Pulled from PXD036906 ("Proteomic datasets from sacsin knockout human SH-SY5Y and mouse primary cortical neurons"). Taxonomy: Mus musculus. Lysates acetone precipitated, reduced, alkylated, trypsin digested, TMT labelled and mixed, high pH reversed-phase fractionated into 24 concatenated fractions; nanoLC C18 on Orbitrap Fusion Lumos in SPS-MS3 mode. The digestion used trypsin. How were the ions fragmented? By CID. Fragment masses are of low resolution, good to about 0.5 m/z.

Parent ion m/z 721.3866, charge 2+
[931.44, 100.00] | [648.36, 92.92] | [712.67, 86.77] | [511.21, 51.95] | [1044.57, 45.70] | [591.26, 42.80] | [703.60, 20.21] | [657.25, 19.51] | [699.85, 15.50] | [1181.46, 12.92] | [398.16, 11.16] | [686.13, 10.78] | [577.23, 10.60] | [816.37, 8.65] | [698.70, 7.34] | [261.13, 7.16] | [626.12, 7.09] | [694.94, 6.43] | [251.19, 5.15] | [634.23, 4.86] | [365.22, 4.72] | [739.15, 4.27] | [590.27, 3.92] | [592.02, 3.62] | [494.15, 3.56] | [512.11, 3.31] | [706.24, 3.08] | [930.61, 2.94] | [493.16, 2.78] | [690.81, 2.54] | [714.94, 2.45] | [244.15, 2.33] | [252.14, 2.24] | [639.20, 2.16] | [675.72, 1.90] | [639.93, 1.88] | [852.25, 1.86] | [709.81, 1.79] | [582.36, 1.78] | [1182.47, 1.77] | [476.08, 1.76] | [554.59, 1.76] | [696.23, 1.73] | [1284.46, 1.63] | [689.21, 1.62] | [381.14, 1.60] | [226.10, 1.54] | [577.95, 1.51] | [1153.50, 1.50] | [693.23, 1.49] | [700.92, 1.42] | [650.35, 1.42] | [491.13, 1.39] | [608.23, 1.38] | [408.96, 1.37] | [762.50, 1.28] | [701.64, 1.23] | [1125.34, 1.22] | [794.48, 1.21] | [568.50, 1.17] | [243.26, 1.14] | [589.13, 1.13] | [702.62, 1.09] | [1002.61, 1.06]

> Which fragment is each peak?
y2-NH3 244.15, y2 261.13, y3 398.16, y4-H2O 493.16, y4-NH3 494.15, y4 511.21, y4 isotope 512.11, b3 590.27, b8 2+ 591.26, y5 626.12, b9 2+ 648.36, b4 703.60, p-H2O 2+ 712.67, y6 739.15, b5 816.37, b6 931.44, b7 1044.57, b8 1181.46, b8 isotope 1182.47

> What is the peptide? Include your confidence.
  [TMT6plex]-TC[Carbamidomethyl]VILDLHNQ	0.99

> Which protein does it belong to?
Isoform 3 of Aspartyl/asparaginyl beta-hydroxylase (Asph, Q8BSY0-3), residues 203 to 212.

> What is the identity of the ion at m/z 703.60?
The identity of the m/z 703.60 peak is b4: the first 4 residues (TCVI), charge 1+.